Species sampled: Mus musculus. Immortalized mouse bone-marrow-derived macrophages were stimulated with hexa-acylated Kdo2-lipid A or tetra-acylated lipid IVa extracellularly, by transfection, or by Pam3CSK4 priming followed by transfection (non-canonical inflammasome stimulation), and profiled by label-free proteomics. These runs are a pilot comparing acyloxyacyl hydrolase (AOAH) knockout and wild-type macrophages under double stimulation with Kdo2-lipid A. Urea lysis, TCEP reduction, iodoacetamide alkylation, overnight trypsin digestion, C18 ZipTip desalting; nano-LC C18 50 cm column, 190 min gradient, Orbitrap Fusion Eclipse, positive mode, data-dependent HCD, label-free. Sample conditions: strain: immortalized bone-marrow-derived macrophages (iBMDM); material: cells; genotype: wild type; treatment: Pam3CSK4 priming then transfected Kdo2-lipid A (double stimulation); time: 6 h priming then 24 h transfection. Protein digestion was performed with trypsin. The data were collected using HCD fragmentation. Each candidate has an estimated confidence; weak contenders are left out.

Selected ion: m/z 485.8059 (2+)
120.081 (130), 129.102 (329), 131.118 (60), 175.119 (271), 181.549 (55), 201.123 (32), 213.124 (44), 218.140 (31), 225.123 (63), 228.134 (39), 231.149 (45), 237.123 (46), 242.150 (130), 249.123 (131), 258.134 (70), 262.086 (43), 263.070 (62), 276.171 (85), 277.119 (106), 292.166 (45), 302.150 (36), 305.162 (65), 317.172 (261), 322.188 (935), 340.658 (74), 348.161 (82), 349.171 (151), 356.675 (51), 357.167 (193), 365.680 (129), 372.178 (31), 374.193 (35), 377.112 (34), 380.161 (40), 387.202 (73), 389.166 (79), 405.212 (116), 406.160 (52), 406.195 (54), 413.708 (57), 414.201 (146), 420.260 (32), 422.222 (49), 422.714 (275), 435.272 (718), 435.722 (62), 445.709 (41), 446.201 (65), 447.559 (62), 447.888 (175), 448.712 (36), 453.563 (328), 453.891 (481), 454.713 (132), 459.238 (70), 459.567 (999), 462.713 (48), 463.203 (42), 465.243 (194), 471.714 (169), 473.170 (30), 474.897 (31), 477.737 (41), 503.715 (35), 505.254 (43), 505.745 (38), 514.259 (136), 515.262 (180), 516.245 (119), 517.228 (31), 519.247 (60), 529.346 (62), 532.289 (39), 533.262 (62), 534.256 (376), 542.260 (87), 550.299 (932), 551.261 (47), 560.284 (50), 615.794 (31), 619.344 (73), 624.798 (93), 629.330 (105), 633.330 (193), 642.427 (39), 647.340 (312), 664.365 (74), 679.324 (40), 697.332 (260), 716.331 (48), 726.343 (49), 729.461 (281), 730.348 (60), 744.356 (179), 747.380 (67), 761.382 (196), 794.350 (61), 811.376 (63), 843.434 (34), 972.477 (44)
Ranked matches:
- LQSLALGLR: low
Fragment annotation:
- y1, 175.119
- b2-NH3, 225.123
- b2, 242.150
- y8-H2O²⁺, 420.260
- y5, 529.346
- y6, 642.427
- y7, 729.461